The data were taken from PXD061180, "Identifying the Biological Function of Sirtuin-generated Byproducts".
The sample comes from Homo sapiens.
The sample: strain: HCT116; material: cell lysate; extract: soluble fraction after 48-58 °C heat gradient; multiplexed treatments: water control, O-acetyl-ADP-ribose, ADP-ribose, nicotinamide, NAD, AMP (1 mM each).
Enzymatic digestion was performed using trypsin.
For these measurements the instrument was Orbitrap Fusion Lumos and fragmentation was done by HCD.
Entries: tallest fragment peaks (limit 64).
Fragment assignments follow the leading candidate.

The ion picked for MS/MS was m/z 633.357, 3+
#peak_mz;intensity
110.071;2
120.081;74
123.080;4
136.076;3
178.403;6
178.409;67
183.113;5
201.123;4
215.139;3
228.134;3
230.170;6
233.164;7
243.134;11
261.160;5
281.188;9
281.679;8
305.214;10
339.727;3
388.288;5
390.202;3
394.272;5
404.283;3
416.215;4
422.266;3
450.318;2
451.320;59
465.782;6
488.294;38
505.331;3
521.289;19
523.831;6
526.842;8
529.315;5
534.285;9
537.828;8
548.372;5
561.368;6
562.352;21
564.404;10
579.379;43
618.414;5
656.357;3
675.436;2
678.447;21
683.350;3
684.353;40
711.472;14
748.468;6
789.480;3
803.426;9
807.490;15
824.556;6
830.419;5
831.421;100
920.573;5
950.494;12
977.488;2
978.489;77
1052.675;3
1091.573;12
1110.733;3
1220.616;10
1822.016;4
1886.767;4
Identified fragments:
y1 451.32
y2 579.38
y3 678.45
y3²⁺ 339.73
y4 807.49
y5 920.57
b2 521.29
b3 684.35
b4 831.42
b5 978.49
b6 1091.57
b7 1220.62
y2-H2O 561.37
y2-NH3 562.35
y2-NH3²⁺ 281.68
y4-H2O 789.48
a3 656.36
a4 803.43
a5 950.49
internal LE-CO 215.14
internal VQ 228.13
internal FL-CO 233.16
internal LE 243.13
internal FL 261.16
internal FLE 390.20
immonium F 120.08
immonium Y 136.08
tag ion 305.21
Top hit: (tmtpro)-TDYFFLEVQK(tmtpro)
ID confidence: confident, 99%
Chemical formula: C78[13C]14H138N14[15N]4O24 | Bonds covered: 8 of 9 | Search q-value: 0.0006 | Organism: Homo sapiens | Measured neutral mass: 1897.049 Da | Order not fixed by the main ion series: T1-D2